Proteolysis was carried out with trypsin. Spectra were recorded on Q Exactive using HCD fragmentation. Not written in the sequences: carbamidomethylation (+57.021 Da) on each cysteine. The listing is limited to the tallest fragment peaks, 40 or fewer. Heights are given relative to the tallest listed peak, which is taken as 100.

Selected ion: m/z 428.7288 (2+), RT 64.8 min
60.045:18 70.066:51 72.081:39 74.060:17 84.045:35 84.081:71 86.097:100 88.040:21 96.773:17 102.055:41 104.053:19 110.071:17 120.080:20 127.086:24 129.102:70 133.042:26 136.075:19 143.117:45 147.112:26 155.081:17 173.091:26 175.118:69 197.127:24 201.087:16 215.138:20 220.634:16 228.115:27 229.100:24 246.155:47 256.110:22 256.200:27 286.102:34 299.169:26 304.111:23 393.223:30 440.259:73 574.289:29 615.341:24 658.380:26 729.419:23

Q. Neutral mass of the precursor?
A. 855.443 Da, the result of (m/z minus 1.00728) times 2.

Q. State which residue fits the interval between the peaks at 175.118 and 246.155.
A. gap=71.037; residue=alanine (A); residue mass=71.037

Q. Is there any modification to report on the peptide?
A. Nope.

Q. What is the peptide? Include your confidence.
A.
#1 SSELPPAR, probability 0.95

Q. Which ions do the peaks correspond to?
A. {"y1": 175.118, "y2": 246.155, "y4": 440.259, "y4^2": 220.634, "b3": 304.111, "b3-18": 286.102, "a1": 60.045, "imm P": 70.066, "imm E-18": 84.045, "imm L/I": 86.097, "imm E": 102.055}